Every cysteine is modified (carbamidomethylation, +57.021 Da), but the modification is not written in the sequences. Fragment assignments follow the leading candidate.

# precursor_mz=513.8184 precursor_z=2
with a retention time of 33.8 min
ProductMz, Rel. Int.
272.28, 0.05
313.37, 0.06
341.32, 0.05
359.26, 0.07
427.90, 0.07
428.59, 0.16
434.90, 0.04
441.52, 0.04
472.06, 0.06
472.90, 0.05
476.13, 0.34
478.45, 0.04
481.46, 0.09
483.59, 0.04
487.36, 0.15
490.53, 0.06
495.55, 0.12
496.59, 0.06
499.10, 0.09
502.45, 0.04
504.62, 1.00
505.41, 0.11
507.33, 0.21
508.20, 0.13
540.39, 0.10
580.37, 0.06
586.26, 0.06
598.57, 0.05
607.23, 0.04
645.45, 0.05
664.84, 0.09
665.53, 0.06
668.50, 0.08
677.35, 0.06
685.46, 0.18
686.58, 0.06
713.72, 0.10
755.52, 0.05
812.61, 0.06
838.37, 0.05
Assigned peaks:
- 504.62: p-H2O 2+
- 487.36: y5
- 540.39: b5
- 668.50: b7
- 359.26: y3
- 812.61: y8
- 755.52: b8
- 272.28: y2
Peptide candidates:
1. TLILVGASPR (98%)
Chemical formula: C46H83N13O13
Calculated mass: 1025.6233 Da
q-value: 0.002
Residues whose order the peaks leave open: T1-L2, I3-V5, G6-A7, P9-R10

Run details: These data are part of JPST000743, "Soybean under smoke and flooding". Experimental condition: organism: Glycine max. Digestion enzyme: trypsin. Measured on LTQ Orbitrap. MS2 resolution: low (0.5 m/z tolerance).